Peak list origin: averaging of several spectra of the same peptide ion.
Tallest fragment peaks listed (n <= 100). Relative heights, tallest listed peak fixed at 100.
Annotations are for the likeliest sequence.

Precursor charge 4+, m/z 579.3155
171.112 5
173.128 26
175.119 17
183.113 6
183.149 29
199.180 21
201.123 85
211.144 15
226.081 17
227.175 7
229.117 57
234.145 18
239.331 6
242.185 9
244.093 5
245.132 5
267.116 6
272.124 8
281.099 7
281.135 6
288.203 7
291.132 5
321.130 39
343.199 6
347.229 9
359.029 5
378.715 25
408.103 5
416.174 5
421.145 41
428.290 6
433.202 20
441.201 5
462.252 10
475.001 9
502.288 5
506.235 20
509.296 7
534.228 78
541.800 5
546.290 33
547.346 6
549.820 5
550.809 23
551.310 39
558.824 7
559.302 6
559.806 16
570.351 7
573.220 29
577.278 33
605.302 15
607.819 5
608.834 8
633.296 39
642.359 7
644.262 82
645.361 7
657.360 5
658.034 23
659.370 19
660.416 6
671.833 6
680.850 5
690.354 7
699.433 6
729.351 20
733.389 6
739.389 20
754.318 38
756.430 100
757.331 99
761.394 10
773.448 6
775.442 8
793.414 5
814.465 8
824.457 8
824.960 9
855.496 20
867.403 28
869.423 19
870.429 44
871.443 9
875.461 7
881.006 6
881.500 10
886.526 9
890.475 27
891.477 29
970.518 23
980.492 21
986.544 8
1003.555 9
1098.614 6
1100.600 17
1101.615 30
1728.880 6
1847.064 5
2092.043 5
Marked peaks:
y4 433.202
y5 546.290
y6 659.370
y7 756.430
y7++ 378.715
y8 855.496
y9 970.518
y10 1098.614
y10++ 549.820
y15++ 824.457
y16++ 881.006
y18++ 986.544
y18+++ 658.034
b2 229.117
b11++ 608.834
y4-NH3 416.174
y6-NH3 642.359
y7-NH3 739.389
a2 201.123
int. KDV 343.199
int. PNLH 462.252
int. PNLHD 577.278
int. PNLHDL 690.354
y15++ M+1 824.960
y16++ M+1 881.500
Sequence: VENPNLHDLAIKDVPILNGDK
How sure: moderate, 70%
Could also be: VENPNLHN[Deamidated]LAIKDVPILNGDK - very weak, 15%

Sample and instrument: Source organism: Escherichia coli. Fragmented using HCD.